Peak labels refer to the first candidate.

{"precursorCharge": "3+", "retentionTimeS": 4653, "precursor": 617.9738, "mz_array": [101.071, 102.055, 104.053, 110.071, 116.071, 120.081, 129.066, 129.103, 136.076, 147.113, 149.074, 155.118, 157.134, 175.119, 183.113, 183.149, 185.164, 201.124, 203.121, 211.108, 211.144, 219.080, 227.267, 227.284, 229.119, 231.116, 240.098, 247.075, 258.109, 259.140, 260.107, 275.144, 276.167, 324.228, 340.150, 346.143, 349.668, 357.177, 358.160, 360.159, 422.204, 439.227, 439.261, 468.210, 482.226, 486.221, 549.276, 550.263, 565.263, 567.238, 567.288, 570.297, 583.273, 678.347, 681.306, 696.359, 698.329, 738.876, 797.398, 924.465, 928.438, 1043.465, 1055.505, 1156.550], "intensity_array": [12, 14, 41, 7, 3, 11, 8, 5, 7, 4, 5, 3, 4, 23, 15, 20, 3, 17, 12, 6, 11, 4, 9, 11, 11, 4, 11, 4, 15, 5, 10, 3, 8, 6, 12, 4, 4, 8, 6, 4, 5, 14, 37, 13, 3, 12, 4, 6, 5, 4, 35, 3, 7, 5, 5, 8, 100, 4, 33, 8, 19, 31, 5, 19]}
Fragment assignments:
101.071 → immonium Q
102.055 → a1+
104.053 → immonium M
136.076 → immonium Y
175.119 → y1+
183.149 → int PL-CO
201.124 → a2+
203.121 → int MV-CO
211.108 → b2-H2O+
211.144 → int PL
219.080 → int DM-CO
229.119 → b2+
231.116 → int MV
240.098 → int EQ-H2O
247.075 → int DM
258.109 → int EQ
259.140 → y2-NH3+
260.107 → int MQ
275.144 → y4-H2O++
276.167 → y2+
324.228 → int PLL
340.150 → b3-H2O+
346.143 → int DMV
349.668 → y5++
357.177 → int VEQ
358.160 → b3+
360.159 → int LDM
422.204 → y3-NH3+
439.227 → y3+
468.210 → b4-H2O+
486.221 → b4+
549.276 → y4-H2O+
550.263 → y4-NH3+
565.263 → b5-H2O+
567.288 → y4+
570.297 → int PLLDM
583.273 → b5+
678.347 → b6-H2O+
681.306 → y5-NH3+
696.359 → b6+
698.329 → y5+
738.876 → y12-H2O++
797.398 → y6+
924.465 → b8+
928.438 → y7+
1043.465 → y8+
1055.505 → b9+
1156.550 → y9+
Best hit: EVEQPLLDMVMQYTR, probability 99%
Elemental formula: C80H130N20O26S2
Calculated mass: 1850.8907 Da
Bond coverage: 13 of 14
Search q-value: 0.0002
Specificity: one end was not made by the enzyme
Residues the ladder does not order: E1-V2

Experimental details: Proteolysis was carried out with trypsin. MS2 fragmentation method: HCD.